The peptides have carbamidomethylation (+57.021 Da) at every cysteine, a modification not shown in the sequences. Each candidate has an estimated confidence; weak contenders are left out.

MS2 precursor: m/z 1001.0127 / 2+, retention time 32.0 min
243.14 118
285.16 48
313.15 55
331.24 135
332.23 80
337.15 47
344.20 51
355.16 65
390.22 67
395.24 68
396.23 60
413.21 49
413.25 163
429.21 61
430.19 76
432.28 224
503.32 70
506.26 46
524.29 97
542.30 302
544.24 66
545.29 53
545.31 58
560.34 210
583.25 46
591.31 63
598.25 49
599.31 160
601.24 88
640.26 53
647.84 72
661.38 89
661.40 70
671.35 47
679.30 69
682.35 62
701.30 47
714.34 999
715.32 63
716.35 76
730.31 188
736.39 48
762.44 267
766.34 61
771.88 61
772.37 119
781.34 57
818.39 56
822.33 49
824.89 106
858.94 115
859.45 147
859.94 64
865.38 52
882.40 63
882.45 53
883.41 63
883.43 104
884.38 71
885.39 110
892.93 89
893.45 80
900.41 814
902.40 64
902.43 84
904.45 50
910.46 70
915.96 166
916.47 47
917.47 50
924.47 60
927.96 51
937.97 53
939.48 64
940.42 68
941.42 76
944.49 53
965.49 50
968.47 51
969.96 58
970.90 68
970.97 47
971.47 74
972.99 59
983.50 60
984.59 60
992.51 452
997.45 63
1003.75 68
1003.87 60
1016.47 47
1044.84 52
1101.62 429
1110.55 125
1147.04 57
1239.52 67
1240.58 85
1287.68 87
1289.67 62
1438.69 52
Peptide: AVNKEGDGEPLETTGATLAK
Match confidence: firm, 99%
Alternative assignments: none close
PTMs: none
Elemental formula: C84H141N23O33
Theoretical neutral mass: 2000.0062 Da
Mass error: +2.3 ppm
Bonds covered: 17 of 19
Order not shown by the fragments: G8-E9, L18-A19
Fragment annotation: b3 = 285.16; y3 = 331.24; b4-H2O = 395.24; b4-NH3 = 396.23; b4 = 413.25; NKEG internal = 429.21; KEGD internal = 430.19; y4 = 432.28; y5 = 503.32; b5-H2O = 524.29; b5 = 542.30; y6 = 560.34; b6 = 599.31; y7 = 661.38; b7 = 714.34; y8 = 762.44; y17 2+ = 858.94; y17 2+ M+1 = 859.45; b9-H2O = 882.40; b18-H2O 2+ = 883.43; b9 = 900.41; y18 2+ = 915.96; b19 2+ = 927.96; y19 2+ = 965.49; p-NH3 2+ = 992.51; b10 = 997.45; y11 = 1101.62; b11 = 1110.55; y13 = 1287.68

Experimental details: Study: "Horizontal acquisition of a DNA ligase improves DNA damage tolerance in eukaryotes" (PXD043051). The sample originates from Adineta vaga. The protease used was trypsin. Recorded on timsTOF Pro.